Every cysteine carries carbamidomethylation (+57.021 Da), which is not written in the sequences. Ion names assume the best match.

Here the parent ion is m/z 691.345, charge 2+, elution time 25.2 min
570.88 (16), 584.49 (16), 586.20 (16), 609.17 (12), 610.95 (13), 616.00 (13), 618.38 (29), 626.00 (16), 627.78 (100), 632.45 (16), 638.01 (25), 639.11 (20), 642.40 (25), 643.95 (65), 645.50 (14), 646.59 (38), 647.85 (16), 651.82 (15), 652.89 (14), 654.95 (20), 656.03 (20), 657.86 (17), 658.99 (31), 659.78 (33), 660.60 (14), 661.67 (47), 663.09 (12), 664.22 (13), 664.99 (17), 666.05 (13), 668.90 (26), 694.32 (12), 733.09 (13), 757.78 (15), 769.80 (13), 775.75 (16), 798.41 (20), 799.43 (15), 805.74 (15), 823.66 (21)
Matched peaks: none made
Candidates: unknown
Neutral mass: 1380.675 Da

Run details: Organism(s): Homo sapiens. Sample conditions: strain: 38HK (HPV38 E6/E7-transformed keratinocytes); material: nuclear protein extract; extract: tandem affinity purification (IgG then calmodulin). Peptides were produced with trypsin as the protease. MS instrument: LTQ Orbitrap Elite | fragmentation: CID. MS2 resolution: low (0.5 m/z tolerance).